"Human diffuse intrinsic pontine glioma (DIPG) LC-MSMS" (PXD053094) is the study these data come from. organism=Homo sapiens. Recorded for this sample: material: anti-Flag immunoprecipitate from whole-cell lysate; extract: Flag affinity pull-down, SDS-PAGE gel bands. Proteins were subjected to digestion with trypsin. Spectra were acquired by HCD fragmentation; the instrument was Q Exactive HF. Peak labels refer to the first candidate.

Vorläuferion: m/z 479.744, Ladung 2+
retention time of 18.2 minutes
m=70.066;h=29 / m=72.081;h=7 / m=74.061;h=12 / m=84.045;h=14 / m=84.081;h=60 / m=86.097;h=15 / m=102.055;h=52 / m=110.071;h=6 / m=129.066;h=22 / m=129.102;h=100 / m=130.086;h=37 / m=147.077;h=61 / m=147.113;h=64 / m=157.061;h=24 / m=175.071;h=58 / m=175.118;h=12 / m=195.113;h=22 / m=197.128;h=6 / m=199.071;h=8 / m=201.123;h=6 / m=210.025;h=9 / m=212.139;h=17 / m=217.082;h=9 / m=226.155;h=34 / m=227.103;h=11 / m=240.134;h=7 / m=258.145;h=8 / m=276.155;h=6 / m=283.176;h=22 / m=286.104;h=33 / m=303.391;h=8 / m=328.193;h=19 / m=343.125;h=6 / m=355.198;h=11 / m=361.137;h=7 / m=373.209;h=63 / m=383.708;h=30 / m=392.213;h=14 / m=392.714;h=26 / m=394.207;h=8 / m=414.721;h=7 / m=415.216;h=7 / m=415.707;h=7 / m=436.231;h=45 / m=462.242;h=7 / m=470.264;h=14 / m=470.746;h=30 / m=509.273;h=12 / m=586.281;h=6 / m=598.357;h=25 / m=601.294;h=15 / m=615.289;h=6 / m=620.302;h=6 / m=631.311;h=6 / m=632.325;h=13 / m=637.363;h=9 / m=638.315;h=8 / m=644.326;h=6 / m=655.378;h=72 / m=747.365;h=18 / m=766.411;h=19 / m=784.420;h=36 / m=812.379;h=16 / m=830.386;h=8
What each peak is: 147.113 is y1 +K, 276.155 is y2 +E, 373.209 is y3 +P, 598.357 is y5 +PK, 655.378 is y6 +G, 328.193 is y6^2, 784.420 is y7 +E, 392.714 is y7^2, 436.231 is y8^2 +S, 175.071 is b2 +SS, 361.137 is b4 +EG, 586.281 is b6 +PK, 812.379 is b8 +PE, 129.102 is y1-18, 130.086 is y1-17, 258.145 is y2-18, 355.198 is y3-18, 637.363 is y6-18, 766.411 is y7-18, 383.708 is y7-18^2, 157.061 is b2-18, 286.104 is b3-18, 343.125 is b4-18, 147.077 is a2, 470.746 is p-18^2, 199.071 is int SE-18, 217.082 is int SE, 226.155 is int PK, 227.103 is int PE, 283.176 is int GPK, 70.066 is Imm-P, 84.045 is Imm-E-18, 84.081 is Imm-K-17, 102.055 is Imm-E
Plausible peptides:
1. SSEGPKPEK [confident]
PTMs: none | Matched intensity: 77% | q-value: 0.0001 | Measured neutral mass: 957.473 Da